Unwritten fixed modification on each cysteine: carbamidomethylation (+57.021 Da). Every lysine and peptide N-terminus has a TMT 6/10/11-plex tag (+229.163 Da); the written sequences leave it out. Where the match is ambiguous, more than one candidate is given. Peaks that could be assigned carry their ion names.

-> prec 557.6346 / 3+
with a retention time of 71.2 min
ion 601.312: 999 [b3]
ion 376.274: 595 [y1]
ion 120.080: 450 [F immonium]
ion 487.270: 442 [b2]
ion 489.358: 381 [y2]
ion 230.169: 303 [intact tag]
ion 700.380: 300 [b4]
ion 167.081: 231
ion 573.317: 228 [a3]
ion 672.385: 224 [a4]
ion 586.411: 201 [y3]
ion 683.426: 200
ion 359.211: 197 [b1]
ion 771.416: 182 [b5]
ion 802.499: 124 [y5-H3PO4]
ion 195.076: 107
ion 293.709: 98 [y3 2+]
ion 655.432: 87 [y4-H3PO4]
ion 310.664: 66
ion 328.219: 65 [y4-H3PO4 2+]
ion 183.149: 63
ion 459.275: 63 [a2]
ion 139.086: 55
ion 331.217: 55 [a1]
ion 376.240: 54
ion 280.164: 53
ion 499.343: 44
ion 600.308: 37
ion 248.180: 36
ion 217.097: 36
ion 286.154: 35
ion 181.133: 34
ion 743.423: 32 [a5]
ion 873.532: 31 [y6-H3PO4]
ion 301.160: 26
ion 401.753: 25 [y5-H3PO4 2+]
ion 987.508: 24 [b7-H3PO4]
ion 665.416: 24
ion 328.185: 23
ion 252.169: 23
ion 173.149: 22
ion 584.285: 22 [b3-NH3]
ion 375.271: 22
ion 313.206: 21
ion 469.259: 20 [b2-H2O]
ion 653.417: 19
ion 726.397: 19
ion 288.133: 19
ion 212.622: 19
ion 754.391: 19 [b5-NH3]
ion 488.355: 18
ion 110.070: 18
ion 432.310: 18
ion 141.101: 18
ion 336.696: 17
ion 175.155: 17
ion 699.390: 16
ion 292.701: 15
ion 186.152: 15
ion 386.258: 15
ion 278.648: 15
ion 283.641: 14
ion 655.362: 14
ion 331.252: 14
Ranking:
* EQNVAFS[Phospho]PLK (confidence 99%)
Mods: phosphorylation on S7; Chemical formula: C67[13C]8H122N15[15N]2O23P; Precursor error: -1.6 ppm; Matched intensity: 77%; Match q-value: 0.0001; Source protein: Dihydropyrimidine dehydrogenase [NADP(+)] (DPYD, Q12882); Protein positions: 899-908; Stretches of unproven order: F6-S7

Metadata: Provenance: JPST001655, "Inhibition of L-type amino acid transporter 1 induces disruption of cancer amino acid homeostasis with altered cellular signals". The sample originates from Homo sapiens. Experimental condition: material: biliary tract cancer cells; strain: KKU-100; time: 15 min; extract: Fe(III)-IMAC phosphopeptide enrichment. Cleaved with trypsin. The mass spectrometer used for acquisition was Q Exactive.